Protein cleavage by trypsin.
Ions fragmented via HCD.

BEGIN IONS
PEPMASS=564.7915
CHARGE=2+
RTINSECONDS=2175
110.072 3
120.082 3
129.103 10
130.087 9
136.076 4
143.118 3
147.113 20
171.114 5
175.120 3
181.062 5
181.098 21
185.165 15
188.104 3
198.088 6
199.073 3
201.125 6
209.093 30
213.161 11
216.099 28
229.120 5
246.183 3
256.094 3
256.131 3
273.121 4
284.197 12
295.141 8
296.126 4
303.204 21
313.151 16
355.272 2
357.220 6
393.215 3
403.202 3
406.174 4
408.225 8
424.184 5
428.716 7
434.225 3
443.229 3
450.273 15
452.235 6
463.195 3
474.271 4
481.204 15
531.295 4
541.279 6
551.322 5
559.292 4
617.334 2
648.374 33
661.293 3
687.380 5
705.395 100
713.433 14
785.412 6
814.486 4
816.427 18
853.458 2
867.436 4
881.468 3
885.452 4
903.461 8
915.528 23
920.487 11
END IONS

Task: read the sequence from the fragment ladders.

In neutral form, the 2+ precursor at m/z 564.7915 has a mass of 1127.568 Da.

y series (read from the C-terminus; start 19.018, water plus a proton):
y1 147.113: +128.095 = K
y2 246.183: +99.070 = V
y3 303.204: +57.021 = G
y4 450.273: +147.069 = F
y5 551.322: +101.049 = T
y6 648.374: +97.052 = P
y7 705.395: +57.021 = G
y9 920.487: +215.092 = a gap, perhaps N + T, or Q + S
Last y ion to MH+: 208.09 = a gap, perhaps A + H

b ladder from the N-terminus, baseline proton = 1.007:
b2 209.093: +208.086 = a gap, perhaps A + H
b3 296.126: +87.033 = S
b4 424.184: +128.058 = Q
b5 481.204: +57.020 = G

Together the steps give <208.086>SQGPTFGVK, with each open stretch written as its mass.

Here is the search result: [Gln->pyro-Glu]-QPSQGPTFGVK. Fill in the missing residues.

208.086: [Gln->pyro-Glu]-QP, 208.085 by calculation
Its calculated mass is 1127.561 Da, and the precursor gives 1127.568.

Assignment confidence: near certain
Fragment annotation: 147.113 is y1 +K, 246.183 is y2 +V, 303.204 is y3 +G, 450.273 is y4 +F, 551.322 is y5 +T, 648.374 is y6 +P, 705.395 is y7 +G, 920.487 is y9 +SQ, 209.093 is b2 +[Gln->pyro-Glu]-QP, 296.126 is b3 +S, 424.184 is b4 +Q, 481.204 is b5 +G, 129.103 is y1-H2O, 130.087 is y1-NH3, 687.380 is y7-H2O, 816.427 is y8-NH3, 408.225 is y8-H2O++, 903.461 is y9-NH3, 452.235 is y9-NH3++, 406.174 is b4-H2O, 463.195 is b5-H2O, 661.293 is b7-H2O, 181.098 is a2, 188.104 is internal SQ-CO, 198.088 is internal SQ-H2O, 216.099 is internal SQ, 256.131 is internal GPT, 273.121 is internal SQG, 295.141 is internal PSQ-H2O, 313.151 is internal PSQ, 403.202 is internal GPTF, 120.082 is immonium F